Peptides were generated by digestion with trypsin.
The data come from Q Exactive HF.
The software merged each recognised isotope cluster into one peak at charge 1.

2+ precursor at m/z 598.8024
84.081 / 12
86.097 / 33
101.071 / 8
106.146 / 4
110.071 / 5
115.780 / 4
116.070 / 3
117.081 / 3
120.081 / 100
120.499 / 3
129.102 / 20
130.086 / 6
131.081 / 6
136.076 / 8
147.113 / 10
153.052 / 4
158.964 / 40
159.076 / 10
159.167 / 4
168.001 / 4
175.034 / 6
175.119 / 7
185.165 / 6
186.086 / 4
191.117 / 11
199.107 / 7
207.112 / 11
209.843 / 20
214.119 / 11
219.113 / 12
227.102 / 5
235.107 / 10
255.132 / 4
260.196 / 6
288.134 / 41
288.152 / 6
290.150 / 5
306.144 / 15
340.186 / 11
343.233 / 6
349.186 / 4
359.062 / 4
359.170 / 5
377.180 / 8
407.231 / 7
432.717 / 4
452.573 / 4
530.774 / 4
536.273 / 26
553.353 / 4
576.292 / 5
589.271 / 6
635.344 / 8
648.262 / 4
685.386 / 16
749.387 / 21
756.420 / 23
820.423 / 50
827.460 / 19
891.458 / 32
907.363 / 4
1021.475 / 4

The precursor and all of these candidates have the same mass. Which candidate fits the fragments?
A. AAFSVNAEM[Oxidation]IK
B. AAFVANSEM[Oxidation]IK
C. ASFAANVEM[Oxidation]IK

C fits best. Match counts for b and y ions: 7 for A, 5 for B and 11 for C.

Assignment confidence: firm, 99%
Peak identities: y1 +K = 147.113, y2 +I = 260.196, y3 +M[Oxidation] = 407.231, y4 +E = 536.273, y5 +V = 635.344, y6 +N = 749.387, y7 +A = 820.423, y8 +A = 891.458, b2 +AS = 159.076, b3 +F = 306.144, b4 +A = 377.180, y1-H2O = 129.102, y1-NH3 = 130.086, y3-CH4SO = 343.233, y6-CH4SO = 685.386, y7-CH4SO = 756.420, y8-CH4SO = 827.460, b3-H2O = 288.134, b4-H2O = 359.170, a2 = 131.081, a4 = 349.186, int AN = 186.086, int FA-CO = 191.117, int SF-CO = 207.112, int NV = 214.119, int FA = 219.113, int SF = 235.107, int FAA = 290.150, immonium K-NH3 = 84.081, immonium L/I = 86.097, immonium F = 120.081